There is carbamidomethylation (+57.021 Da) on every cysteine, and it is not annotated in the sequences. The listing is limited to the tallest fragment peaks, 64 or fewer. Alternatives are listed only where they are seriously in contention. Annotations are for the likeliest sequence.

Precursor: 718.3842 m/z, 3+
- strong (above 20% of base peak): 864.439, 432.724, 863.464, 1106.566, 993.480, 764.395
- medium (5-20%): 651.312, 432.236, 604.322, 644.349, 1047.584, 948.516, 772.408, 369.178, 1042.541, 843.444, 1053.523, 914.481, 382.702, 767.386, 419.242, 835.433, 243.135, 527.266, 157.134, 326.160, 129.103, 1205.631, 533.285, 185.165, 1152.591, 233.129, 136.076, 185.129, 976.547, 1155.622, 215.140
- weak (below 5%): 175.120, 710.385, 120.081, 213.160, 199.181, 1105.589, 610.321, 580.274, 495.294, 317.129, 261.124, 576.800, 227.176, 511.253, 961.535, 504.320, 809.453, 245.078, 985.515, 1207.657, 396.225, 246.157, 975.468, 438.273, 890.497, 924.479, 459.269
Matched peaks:
- 175.120: y1
- 419.242: y3
- 533.285: y4
- 604.322: y5
- 767.386: y6
- 864.439: y7
- 432.724: y7²⁺
- 993.480: y8
- 1106.566: y9
- 1205.631: y10
- 185.129: b2
- 438.273: b5
- 764.395: b8
- 835.433: b9
- 948.516: b10
- 1047.584: b11
- 975.468: y8-H2O
- 157.134: a2
- 185.165: internal LV-CO
- 213.160: internal LV
- 215.140: internal IE-CO
- 233.129: internal PY-CO
- 243.135: internal IE
- 261.124: internal PY
- 369.178: internal PGVD
- 396.225: internal PNAL
- 495.294: internal PNALV
- 580.274: internal PGVDPN
- 120.081: Imm-F
- 136.076: Imm-Y
Proposed sequence: LAPGVDPNALVIEPYANPFR
Confidence: almost certain
Calculated monoisotopic mass: 2152.1317 Da | Precursor error: -0.4 ppm | Intensity explained: 62%

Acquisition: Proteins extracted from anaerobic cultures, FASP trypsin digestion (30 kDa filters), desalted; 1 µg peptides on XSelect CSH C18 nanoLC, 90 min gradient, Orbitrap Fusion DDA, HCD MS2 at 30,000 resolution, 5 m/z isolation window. Experimental condition: organism: mouse cecal microbiota; treatment: 100% U-13C glucose labelling; medium: deoxygenated M9 medium with 0.3 g/L sodium thioglycolate; setting: anaerobic incubation. The sample was digested using trypsin. The instrument in this experiment was Orbitrap Fusion Lumos; ions were fragmented by HCD.